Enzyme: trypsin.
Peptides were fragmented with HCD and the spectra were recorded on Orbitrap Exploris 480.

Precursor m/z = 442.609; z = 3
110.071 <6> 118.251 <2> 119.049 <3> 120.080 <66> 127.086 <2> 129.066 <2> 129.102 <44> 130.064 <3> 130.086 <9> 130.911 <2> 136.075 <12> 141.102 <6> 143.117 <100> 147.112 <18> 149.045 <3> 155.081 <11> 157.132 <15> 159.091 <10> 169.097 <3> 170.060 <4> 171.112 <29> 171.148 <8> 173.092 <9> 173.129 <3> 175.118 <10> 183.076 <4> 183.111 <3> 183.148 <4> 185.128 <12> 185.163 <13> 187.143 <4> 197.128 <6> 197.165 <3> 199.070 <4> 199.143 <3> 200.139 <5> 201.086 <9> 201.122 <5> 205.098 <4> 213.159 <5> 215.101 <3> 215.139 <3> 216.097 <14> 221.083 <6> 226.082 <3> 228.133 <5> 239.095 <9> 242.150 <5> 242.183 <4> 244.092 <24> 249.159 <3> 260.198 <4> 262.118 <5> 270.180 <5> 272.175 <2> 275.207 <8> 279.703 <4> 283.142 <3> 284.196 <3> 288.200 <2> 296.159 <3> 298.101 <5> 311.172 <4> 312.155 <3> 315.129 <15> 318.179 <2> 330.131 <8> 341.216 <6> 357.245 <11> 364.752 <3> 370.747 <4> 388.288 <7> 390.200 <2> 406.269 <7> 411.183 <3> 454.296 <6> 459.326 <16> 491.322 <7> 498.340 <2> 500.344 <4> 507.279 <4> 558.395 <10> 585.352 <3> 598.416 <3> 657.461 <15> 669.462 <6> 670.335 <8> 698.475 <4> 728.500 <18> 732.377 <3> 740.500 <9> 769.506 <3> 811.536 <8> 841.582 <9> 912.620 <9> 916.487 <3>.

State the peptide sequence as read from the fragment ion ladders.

The precursor appears at m/z 442.609 with charge 3+; its neutral mass is 1324.805 Da.

y series | from C-terminus | start H2O + H+ (19.018):
y1 147.112: +128.094 = K
y2 275.207: +128.095 = K
y3 388.288: +113.081 = L/I
y4 459.326: +71.038 = A
y5 558.395: +99.069 = V
y6 657.461: +99.066 = V
y7 728.500: +71.039 = A
y8 841.582: +113.082 = L/I
y9 912.620: +71.038 = A
Going from the last y ion to the whole peptide (MH+): 413.19 = a gap that this step does not resolve

Reading, N- to C-terminus: [gap 413.19]ALAVVALKK (unresolved stretches are given as masses). I and L are not distinguished.

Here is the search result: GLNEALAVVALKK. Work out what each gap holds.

Gap 413.19 -> GLNE (413.191)
The whole peptide comes to 1324.808 Da, against 1324.805 measured.

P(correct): 99%
Peak annotations: 129.102 (y1-H2O) | 130.086 (y1-NH3) | 143.117 (a2) | 147.112 (y1) | 171.112 (b2) | 270.180 (AVV internal) | 275.207 (y2) | 279.703 (y5 2+) | 284.196 (LAV internal) | 315.129 (NEA internal) | 341.216 (AVVA internal) | 364.752 (y7 2+) | 388.288 (y3) | 459.326 (y4) | 558.395 (y5) | 657.461 (y6) | 728.500 (y7) | 841.582 (y8) | 912.620 (y9)